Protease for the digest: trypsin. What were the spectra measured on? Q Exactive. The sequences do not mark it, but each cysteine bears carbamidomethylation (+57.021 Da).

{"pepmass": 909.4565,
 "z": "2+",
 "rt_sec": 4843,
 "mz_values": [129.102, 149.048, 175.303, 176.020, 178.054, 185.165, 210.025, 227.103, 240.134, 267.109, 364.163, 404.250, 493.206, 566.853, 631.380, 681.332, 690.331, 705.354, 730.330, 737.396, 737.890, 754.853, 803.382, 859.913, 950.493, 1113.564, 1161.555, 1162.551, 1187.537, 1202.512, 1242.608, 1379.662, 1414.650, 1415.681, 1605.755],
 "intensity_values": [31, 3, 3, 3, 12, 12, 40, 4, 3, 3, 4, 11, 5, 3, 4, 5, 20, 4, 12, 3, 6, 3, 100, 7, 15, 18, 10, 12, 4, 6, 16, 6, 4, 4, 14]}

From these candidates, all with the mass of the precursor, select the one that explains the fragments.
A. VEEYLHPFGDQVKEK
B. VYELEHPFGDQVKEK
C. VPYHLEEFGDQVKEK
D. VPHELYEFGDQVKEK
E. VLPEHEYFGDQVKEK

E fits best.

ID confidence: very high
Fragment matches:
404.25	y3
631.38	y5
950.49	y8
1113.56	y9
1242.61	y10
1379.66	y11
690.33	y11²⁺
754.85	y12²⁺
1605.76	y13
803.38	y13²⁺
859.91	y14²⁺
705.35	b6
1187.54	b10
1414.65	b12
129.10	y1-H2O
681.33	y11-H2O²⁺
185.17	a2
227.10	internal-PE
267.11	internal-EH
364.16	internal-PEH
493.21	internal-PEHE